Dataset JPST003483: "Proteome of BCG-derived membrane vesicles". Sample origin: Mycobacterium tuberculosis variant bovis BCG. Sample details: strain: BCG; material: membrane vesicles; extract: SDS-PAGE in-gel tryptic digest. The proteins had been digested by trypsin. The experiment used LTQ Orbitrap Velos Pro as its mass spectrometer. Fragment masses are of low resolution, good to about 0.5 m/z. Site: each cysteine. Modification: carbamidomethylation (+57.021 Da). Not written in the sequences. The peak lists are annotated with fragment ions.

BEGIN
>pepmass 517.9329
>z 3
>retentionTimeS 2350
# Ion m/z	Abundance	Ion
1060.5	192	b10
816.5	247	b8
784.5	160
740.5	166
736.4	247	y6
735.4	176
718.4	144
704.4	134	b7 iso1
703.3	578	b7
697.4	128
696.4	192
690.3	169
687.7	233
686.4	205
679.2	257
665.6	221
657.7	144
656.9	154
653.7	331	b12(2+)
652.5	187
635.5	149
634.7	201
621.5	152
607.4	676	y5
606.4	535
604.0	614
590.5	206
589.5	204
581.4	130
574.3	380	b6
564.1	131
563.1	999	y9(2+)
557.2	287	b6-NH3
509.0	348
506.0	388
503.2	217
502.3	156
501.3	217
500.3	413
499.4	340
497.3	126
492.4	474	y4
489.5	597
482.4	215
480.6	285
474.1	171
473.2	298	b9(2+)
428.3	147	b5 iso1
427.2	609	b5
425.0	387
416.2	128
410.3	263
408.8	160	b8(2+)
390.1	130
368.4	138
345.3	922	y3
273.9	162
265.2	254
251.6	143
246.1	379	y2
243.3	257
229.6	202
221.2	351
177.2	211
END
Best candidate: AGANLFELEN(+0.98)FVAR
Chance of being right: 95%
Molecular formula: C70H106N18O22; Monoisotopic mass: 1550.7729 Da; Precursor error: +2.6 ppm; Explained intensity: 39%; Bond coverage: 8 of 13; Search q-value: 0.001; Measured neutral mass: 1550.777 Da